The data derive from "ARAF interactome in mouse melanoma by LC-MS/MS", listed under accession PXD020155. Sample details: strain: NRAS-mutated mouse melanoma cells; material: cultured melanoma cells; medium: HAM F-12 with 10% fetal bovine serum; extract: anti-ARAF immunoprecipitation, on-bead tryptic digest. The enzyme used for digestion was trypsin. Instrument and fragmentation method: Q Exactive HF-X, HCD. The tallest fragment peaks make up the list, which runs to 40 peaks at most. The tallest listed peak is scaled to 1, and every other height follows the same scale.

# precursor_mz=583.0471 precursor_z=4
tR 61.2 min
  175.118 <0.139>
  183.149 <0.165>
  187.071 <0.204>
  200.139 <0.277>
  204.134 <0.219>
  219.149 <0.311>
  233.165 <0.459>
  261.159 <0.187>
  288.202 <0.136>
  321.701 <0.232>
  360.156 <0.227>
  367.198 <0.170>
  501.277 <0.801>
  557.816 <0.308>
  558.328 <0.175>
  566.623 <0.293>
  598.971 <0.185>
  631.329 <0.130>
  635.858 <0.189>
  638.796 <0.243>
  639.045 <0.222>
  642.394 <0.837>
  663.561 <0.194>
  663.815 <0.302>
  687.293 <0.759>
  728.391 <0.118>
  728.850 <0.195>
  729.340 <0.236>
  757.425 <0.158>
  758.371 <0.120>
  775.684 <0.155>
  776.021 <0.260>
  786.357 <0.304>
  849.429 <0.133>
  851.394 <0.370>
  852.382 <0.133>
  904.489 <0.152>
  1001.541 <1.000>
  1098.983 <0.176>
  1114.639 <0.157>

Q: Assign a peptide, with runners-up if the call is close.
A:
* KAGEDGEVSGEGVLPFDPKELR | 0.99

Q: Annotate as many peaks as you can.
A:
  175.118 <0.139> y1
  183.149 <0.165> n/a
  187.071 <0.204> int. GE
  200.139 <0.277> b2
  204.134 <0.219> n/a
  219.149 <0.311> n/a
  233.165 <0.459> n/a
  261.159 <0.187> n/a
  288.202 <0.136> y2
  321.701 <0.232> y5++
  360.156 <0.227> int. PFD
  367.198 <0.170> n/a
  501.277 <0.801> y8++
  557.816 <0.308> y9++
  558.328 <0.175> n/a
  566.623 <0.293> n/a
  598.971 <0.185> n/a
  631.329 <0.130> n/a
  635.858 <0.189> y11++
  638.796 <0.243> n/a
  639.045 <0.222> n/a
  642.394 <0.837> y5
  663.561 <0.194> n/a
  663.815 <0.302> n/a
  687.293 <0.759> b7
  728.391 <0.118> n/a
  728.850 <0.195> n/a
  729.340 <0.236> n/a
  757.425 <0.158> y6
  758.371 <0.120> a8
  775.684 <0.155> n/a
  776.021 <0.260> n/a
  786.357 <0.304> b8
  849.429 <0.133> n/a
  851.394 <0.370> n/a
  852.382 <0.133> n/a
  904.489 <0.152> y7
  1001.541 <1.000> y8
  1098.983 <0.176> n/a
  1114.639 <0.157> y9

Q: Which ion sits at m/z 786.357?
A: Peak m/z 786.357 -> b8: the first 8 residues (KAGEDGEV), charge 1+.

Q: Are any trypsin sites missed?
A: 2 missed, following K1 and K19.

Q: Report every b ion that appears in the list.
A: b2, b7 and b8.